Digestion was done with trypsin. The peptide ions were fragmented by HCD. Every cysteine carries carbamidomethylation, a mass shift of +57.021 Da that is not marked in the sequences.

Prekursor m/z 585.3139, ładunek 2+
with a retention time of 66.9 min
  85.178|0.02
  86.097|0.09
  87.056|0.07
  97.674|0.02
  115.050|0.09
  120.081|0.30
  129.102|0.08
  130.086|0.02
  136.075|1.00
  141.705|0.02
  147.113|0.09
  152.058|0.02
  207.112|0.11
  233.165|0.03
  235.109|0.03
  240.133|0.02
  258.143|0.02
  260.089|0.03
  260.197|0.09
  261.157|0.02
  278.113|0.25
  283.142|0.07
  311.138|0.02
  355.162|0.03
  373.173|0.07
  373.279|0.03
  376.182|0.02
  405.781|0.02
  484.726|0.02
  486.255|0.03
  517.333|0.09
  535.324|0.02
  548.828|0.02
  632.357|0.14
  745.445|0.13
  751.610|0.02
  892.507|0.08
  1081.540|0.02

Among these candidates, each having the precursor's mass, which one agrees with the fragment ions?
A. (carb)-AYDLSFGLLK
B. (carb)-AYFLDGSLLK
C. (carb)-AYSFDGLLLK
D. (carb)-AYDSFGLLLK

B. b and y ion matches: 6 for A, 9 for B, 6 for C and 6 for D.

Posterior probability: 99%
Assignments: y1 at 147.113; y2 at 260.197; y3 at 373.279; y5 at 517.333; y6 at 632.357; y7 at 745.445; y8 at 892.507; b1 at 115.050; b2 at 278.113; y1-H2O at 129.102; y1-NH3 at 130.086; a1 at 87.056; int. FL-CO at 233.165; int. GSL-H2O at 240.133; int. GSL at 258.143; int. DGS at 260.089; int. FL at 261.157; int. YF-CO at 283.142; int. YF at 311.138; int. LDGS at 373.173; int. FLD at 376.182; imm(L/I) at 86.097; imm(F) at 120.081; imm(Y) at 136.075